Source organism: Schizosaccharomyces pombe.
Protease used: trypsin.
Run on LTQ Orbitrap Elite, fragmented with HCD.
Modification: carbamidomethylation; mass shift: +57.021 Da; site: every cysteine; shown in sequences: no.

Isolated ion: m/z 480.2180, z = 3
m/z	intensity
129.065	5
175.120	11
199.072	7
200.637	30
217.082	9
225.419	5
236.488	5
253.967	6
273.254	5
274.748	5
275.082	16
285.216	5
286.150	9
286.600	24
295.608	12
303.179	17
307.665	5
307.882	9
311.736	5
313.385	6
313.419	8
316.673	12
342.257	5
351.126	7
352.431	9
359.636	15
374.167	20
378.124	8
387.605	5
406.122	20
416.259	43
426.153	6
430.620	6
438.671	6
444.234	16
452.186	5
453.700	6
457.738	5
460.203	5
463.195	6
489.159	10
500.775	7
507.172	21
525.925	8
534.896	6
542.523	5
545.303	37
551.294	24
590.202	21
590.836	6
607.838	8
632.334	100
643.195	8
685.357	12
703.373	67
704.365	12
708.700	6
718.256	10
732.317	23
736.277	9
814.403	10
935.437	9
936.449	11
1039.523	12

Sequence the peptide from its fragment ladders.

Taking the precursor at m/z 480.2180 with its charge of 3+, we get a neutral mass of 1437.632 Da.

Stepping through the y ions from the C-terminus, beginning from water plus a proton (19.018):
y1 175.120: +156.102 = R
y2 303.179: +128.059 = Q
y3 416.259: +113.080 = L/I
y4 545.303: +129.044 = E
y5 632.334: +87.031 = S
y6 703.373: +71.039 = A
Last y ion to MH+: 735.27 = unidentified residues

b series, read from the N-terminus, starting from a proton (1.007):
b2 275.082: +274.075 = a gap, perhaps C(+57.02) + N
b3 406.122: +131.040 = M
b4 507.172: +101.050 = T
b6 736.277: +229.105 = a gap, perhaps Q + T

These steps get as far as [gap 274.075]MT[gap 229.105]ASELQR, leaving the gaps open. Any L could be I.

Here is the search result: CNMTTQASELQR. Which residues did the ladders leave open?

C[Carbamidomethyl]N accounts for the 274.075 gap (calc. 274.074).
TQ accounts for the 229.105 gap (calc. 229.106).
Its calculated mass is 1437.634 Da, and the precursor gives 1437.632.

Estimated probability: 99%
Ion assignments: y5 632.334, y6 703.373, y3 416.259, y4 545.303, b4 507.172, b5-H2O 590.202, b3 406.122, y2 303.179, b2 275.082, y5(2+) 316.673, y6-H2O 685.357, y1 175.120, b6-H2O 718.256, b4-H2O 489.159, y7-NH3 814.403, y2-NH3 286.150, b6 736.277, internal SE 217.082, a3 378.124, internal SE-H2O 199.072, y8-H2O(2+) 457.738, y5-H2O(2+) 307.665